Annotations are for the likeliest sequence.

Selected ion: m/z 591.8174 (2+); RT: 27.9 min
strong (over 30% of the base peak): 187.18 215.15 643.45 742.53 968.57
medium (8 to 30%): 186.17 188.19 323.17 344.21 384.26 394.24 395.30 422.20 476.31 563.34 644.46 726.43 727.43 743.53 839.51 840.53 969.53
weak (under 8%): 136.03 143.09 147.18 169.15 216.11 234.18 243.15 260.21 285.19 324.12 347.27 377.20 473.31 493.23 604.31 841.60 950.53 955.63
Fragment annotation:
* 136.03 = immonium Y
* 147.18 = y1
* 187.18 = a2
* 215.15 = b2
* 234.18 = y2
* 344.21 = b3
* 347.27 = y3
* 476.31 = y4
* 563.34 = y5
* 726.43 = y6
* 727.43 = y6 isotope
* 839.51 = y7
* 840.53 = y7 isotope
* 950.53 = y8-H2O
* 968.57 = y8
* 969.53 = y8 isotope
Top hit: TLEIYSELSK
How sure: confident, 99%
Modifications: none | Elemental formula: C53H87N11O19 | Precursor error: +1.9 ppm | Bond coverage: 8 of 9 | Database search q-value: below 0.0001 | Organism: Nitrosopumilus maritimus | Residues the ladder does not order: T1-L2

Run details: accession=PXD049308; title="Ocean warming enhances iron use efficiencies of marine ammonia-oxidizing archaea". This sample is of Nitrosopumilus maritimus SCM1 origin. Experimental condition: strain: SCM1; material: whole cells; medium: trace metal clean medium with 1 mM ammonia. Digestion: trypsin. Analysis was carried out on Orbitrap Fusion. Fragments were measured at unit resolution, so match them within 0.5 m/z.